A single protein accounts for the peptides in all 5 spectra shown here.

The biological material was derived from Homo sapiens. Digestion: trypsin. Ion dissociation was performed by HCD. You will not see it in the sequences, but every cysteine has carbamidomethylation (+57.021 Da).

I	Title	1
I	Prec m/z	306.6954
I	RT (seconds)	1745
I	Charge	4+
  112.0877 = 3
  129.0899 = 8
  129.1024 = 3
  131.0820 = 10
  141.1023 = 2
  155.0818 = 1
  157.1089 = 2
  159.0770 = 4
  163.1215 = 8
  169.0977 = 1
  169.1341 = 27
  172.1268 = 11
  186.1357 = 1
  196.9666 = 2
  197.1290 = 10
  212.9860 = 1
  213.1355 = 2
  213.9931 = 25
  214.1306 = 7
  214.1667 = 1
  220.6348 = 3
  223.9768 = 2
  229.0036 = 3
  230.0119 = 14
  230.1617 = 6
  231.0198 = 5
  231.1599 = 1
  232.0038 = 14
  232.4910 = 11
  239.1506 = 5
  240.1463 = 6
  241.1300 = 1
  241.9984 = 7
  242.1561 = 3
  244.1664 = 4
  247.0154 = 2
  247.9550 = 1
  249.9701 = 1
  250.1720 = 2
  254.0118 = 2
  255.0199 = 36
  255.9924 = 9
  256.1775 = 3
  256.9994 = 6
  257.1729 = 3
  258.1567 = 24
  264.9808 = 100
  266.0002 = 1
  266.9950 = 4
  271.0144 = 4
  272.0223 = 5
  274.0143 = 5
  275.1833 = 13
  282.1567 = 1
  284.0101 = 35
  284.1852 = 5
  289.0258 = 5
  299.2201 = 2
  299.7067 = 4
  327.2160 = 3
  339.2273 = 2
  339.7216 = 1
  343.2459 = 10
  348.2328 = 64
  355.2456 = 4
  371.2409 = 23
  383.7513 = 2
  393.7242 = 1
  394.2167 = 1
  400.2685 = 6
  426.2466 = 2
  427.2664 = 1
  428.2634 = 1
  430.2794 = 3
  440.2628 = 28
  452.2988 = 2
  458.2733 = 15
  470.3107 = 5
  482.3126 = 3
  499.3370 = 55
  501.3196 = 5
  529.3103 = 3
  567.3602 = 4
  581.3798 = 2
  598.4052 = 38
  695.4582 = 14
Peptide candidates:
1. RTISAPVVRPK | very strong
Fragment ions: 348.2328 y_6²⁺, 499.3370 y_4, 598.4052 y_5, 440.2628 b_4-H2O, 169.1341 internal PV-CO, 258.1567 b_2, 371.2409 b_3, 458.2733 b_4, 695.4582 y_6, 232.4910 y_6³⁺, 131.0820 internal SA-CO, 343.2459 a_3, 197.1290 internal PV, 400.2685 y_3, 230.1617 a_2, 240.1463 b_2-H2O, 501.3196 a_5, 355.2456 internal VVR, 159.0770 internal SA, 244.1664 y_2, 299.7067 y_5²⁺, 430.2794 a_4, 256.1775 internal VR, 112.0877 R-NH3 immonium, 529.3103 b_5, 220.6348 b_4-H2O²⁺, 482.3126 y_4-NH3, 129.1024 y_1-H2O, 581.3798 y_5-NH3, 383.7513 y_7²⁺, 141.1023 internal AP-CO, 452.2988 internal PVVR, 250.1720 y_4²⁺, 241.1300 b_2-NH3, 169.0977 internal AP, 339.7216 y_6-NH3²⁺, 427.2664 y_8²⁺

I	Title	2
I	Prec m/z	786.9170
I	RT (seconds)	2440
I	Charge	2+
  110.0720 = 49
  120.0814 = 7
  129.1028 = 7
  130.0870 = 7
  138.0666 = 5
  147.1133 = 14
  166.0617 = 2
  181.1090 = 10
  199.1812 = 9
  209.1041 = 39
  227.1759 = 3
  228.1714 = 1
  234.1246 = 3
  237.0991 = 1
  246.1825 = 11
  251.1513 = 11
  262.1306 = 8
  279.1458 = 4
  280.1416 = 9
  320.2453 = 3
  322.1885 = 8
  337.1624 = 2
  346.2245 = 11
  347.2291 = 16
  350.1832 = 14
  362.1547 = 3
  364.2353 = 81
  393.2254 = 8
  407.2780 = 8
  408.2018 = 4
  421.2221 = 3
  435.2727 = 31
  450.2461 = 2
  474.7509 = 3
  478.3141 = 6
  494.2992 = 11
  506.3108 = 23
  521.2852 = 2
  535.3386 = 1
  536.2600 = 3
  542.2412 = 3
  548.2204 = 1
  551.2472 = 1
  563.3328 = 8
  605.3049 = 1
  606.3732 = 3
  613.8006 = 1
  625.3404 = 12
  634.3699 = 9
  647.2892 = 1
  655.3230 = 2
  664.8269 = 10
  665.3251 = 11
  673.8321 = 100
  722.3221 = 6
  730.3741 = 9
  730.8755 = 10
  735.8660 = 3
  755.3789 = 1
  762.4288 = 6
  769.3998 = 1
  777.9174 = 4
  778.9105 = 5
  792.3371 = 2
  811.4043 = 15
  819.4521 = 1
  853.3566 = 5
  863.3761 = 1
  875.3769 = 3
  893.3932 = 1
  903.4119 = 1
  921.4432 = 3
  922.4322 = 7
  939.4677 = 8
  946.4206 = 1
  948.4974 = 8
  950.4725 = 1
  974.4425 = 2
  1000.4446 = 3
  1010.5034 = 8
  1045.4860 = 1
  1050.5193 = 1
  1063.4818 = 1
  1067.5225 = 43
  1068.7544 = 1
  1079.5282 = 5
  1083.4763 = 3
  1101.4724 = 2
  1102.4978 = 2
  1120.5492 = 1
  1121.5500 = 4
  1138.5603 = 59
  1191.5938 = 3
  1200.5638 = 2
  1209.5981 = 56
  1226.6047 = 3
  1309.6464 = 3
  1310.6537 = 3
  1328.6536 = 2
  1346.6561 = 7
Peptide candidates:
1. ILHAAGAQGEMFTVK | very strong
Fragment ions: 673.8321 y_13²⁺, 364.2353 b_3, 1138.5603 y_11, 1209.5981 y_12, 110.0720 H immonium, 1067.5225 y_10, 209.1041 internal HA, 435.2727 b_4, 506.3108 b_5, 347.2291 y_3, 811.4043 y_7, 147.1133 y_1, 625.3404 y_5, 346.2245 b_3-H2O, 251.1513 internal LH, 494.2992 y_4, 665.3251 y_13-NH3²⁺, 246.1825 y_2, 664.8269 y_13-H2O²⁺, 730.8755 y_14²⁺ iso1, 181.1090 internal HA-CO, 634.3699 b_7, 730.3741 y_14²⁺, 280.1416 internal HAA, 199.1812 a_2, 948.4974 b_10, 1010.5034 y_9, 393.2254 internal LHAA, 939.4677 y_8, 407.2780 a_4, 322.1885 internal LHA, 563.3328 b_6, 1346.6561 y_13, 120.0814 F immonium, 130.0870 y_1-NH3, 129.1028 y_1-H2O, 922.4322 y_8-NH3, 762.4288 b_8, 478.3141 a_5, 1079.5282 b_11, 777.9174 parent-H2O²⁺, 1191.5938 y_12-H2O, 1310.6537 b_13-H2O iso1, 1226.6047 b_12, 1309.6464 b_13-H2O, 474.7509 b_10²⁺, 227.1759 b_2, 606.3732 a_7, 655.3230 b_13-H2O²⁺, 1328.6536 y_13-H2O, 337.1624 internal HAAG, 535.3386 a_6, 819.4521 b_9, 1120.5492 y_11-H2O, 605.3049 y_12²⁺, 228.1714 y_2-H2O, 613.8006 b_12²⁺

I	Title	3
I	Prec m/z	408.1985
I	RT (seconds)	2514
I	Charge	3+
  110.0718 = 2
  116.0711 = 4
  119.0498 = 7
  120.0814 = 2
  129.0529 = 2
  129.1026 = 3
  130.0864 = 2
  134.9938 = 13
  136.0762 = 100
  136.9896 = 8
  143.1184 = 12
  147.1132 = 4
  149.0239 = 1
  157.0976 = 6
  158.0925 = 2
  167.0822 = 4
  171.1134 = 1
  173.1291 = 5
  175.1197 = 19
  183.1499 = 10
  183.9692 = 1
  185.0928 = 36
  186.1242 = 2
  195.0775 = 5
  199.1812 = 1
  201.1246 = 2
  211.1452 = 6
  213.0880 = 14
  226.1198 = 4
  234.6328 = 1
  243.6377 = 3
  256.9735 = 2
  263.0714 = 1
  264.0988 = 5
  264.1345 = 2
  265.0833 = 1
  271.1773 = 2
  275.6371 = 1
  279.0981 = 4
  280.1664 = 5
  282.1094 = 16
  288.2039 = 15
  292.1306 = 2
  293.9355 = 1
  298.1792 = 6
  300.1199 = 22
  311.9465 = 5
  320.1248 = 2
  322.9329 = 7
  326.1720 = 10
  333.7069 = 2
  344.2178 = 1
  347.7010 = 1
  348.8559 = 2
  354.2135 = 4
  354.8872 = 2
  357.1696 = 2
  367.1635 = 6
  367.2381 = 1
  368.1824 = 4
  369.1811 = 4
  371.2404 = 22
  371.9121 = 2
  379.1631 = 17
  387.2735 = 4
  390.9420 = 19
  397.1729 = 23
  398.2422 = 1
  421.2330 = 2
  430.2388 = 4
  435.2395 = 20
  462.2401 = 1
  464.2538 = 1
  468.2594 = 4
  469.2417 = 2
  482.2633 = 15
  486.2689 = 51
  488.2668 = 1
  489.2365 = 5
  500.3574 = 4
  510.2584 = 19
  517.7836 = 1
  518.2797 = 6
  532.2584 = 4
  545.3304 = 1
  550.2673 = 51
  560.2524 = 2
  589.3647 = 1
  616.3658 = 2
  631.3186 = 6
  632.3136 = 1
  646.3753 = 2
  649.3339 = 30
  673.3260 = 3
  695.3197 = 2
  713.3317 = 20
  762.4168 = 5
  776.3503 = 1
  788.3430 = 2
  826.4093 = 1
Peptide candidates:
1. DPSPLYDM[Oxidation]LR | very strong
Fragment ions: 136.0762 Y immonium, 486.2689 y_4-CH4SO, 550.2673 y_4, 185.0928 a_2, 649.3339 y_5-CH4SO, 397.1729 b_4, 300.1199 b_3, 371.2404 y_3-CH4SO, 713.3317 y_5, 435.2395 y_3, 510.2584 b_5, 175.1197 y_1, 379.1631 b_4-H2O, 282.1094 b_3-H2O, 482.2633 a_5, 288.2039 y_2, 213.0880 b_2, 183.1499 internal PL-CO, 298.1792 internal SPL, 211.1452 internal PL, 280.1664 internal SPL-H2O, 489.2365 internal PLYD, 195.0775 b_2-H2O, 762.4168 y_6-CH4SO, 430.2388 y_7-CH4SO²⁺, 369.1811 a_4, 279.0981 internal YD, 532.2584 y_4-H2O, 673.3260 b_6, 243.6377 y_4-CH4SO²⁺, 271.1773 y_2-NH3, 357.1696 y_5²⁺, 788.3430 b_7, 158.0925 y_1-NH3, 695.3197 y_5-H2O, 275.6371 y_4²⁺, 263.0714 internal DM[Oxidation], 826.4093 y_6, 462.2401 y_7²⁺

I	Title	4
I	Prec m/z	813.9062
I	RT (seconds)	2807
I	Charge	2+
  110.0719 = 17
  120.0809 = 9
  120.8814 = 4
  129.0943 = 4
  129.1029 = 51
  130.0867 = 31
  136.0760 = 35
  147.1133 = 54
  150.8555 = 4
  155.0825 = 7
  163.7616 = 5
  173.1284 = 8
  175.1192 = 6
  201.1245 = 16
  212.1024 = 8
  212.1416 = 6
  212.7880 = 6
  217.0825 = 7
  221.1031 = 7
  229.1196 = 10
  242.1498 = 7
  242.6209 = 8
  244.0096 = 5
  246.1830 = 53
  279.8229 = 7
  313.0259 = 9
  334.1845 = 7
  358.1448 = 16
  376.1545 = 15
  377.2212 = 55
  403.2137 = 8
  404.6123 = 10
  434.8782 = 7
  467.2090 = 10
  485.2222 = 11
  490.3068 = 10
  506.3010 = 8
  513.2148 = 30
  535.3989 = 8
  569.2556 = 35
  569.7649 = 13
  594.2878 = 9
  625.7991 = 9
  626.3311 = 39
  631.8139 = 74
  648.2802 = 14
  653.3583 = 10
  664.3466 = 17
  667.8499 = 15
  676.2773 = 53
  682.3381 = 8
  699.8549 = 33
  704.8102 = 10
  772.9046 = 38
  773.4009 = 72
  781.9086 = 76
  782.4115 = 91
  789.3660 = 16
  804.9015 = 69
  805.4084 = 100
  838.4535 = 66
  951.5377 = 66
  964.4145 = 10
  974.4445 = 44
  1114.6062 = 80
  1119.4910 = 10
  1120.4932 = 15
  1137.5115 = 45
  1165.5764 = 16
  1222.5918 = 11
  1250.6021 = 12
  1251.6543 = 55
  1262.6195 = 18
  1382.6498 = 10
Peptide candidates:
1. EVM[Oxidation]HYLGQYIMVK | very strong
Fragment ions: 805.4084 parent-H2O²⁺ iso1, 782.4115 parent-CH4SO²⁺ iso1, 1114.6062 y_9, 781.9086 parent-CH4SO²⁺, 804.9015 parent-H2O²⁺, 951.5377 y_8, 838.4535 y_7, 377.2212 y_3, 1251.6543 y_10, 147.1133 y_1, 676.2773 b_5, 246.1830 y_2, 129.1029 y_1-H2O, 1137.5115 b_9, 974.4445 b_8, 626.3311 y_10²⁺, 136.0760 Y immonium, 569.2556 b_9²⁺, 699.8549 y_11²⁺, 130.0867 y_1-NH3, 513.2148 b_4, 110.0719 H immonium, 201.1245 a_2, 789.3660 b_6, 358.1448 b_3-H2O, 376.1545 b_3, 667.8499 y_11-CH4SO²⁺, 1120.4932 b_9-NH3, 648.2802 a_5, 1250.6021 b_10, 485.2222 a_4, 1222.5918 a_10, 1119.4910 b_9-H2O, 490.3068 y_4, 229.1196 b_2, 625.7991 b_10²⁺

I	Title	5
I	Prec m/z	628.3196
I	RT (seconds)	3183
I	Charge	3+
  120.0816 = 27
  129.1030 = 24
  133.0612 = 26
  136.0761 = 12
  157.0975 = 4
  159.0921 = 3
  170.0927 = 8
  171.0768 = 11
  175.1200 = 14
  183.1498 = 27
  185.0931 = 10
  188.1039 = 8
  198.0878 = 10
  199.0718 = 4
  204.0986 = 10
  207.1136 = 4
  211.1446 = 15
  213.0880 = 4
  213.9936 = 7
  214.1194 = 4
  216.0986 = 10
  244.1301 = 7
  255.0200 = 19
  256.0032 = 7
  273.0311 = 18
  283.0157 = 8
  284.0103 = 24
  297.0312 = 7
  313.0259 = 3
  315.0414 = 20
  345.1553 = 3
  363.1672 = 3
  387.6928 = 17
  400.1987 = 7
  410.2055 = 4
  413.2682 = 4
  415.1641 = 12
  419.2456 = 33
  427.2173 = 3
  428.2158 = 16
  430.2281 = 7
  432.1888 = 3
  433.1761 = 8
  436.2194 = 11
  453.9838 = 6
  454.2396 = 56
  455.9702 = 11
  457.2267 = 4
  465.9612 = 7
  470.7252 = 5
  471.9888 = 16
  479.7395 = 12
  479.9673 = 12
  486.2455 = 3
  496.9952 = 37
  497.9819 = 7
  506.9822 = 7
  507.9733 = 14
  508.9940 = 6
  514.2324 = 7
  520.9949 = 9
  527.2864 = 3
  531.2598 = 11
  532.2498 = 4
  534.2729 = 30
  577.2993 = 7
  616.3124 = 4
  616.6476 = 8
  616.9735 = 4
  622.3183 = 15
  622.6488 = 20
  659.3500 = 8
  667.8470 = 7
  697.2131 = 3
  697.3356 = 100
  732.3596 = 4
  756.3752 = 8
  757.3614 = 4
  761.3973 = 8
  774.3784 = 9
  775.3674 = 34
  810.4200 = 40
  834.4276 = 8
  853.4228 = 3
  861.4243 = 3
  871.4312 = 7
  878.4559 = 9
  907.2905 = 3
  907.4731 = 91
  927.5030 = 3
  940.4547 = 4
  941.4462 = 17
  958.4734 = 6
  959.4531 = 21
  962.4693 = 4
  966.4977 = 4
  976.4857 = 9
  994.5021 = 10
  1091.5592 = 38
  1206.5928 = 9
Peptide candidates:
1. QSFSVKDPSPLYDMLR | very strong
Fragment ions: 697.3356 y_5, 907.4731 y_7, 454.2396 y_7²⁺, 810.4200 y_6, 1091.5592 y_9, 775.3674 b_7-NH3, 419.2456 y_3, 534.2729 y_4, 120.0816 F immonium, 183.1498 internal PL-CO, 959.4531 b_9-NH3, 622.6488 parent-NH3³⁺, 387.6928 b_7-H2O²⁺, 428.2158 internal KDPS, 622.3183 parent-H2O³⁺, 211.1446 internal PL, 175.1200 y_1, 136.0761 Y immonium, 479.7395 b_9-H2O²⁺, 436.2194 b_8-H2O²⁺, 531.2598 b_5-H2O, 185.0931 internal PS, 994.5021 y_8, 198.0878 b_2-H2O, 216.0986 b_2, 1206.5928 y_10, 976.4857 b_9, 774.3784 b_7-H2O, 659.3500 b_6-H2O, 834.4276 y_14²⁺, 433.1761 b_4-NH3, 188.1039 a_2, 430.2281 internal SVKD, 667.8470 y_11²⁺, 871.4312 b_8-H2O, 244.1301 internal KD, 958.4734 b_9-H2O, 157.0975 internal PS-CO, 199.0718 b_2-NH3, 213.0880 internal DP, 345.1553 b_3-H2O, 363.1672 b_3, 432.1888 b_4-H2O

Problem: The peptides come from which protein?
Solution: Protein Mdm4 (MDM4, O15151).

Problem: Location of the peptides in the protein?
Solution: ILHAAGAQGEMFTVK (36-50), EVMHYLGQYIMVK (51-63), QSFSVKDPSPLYDMLR (88-103), DPSPLYDMLR (94-103), RTISAPVVRPK (364-374).

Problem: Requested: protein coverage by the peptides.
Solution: Covered: 55 of 490 residues = 11%.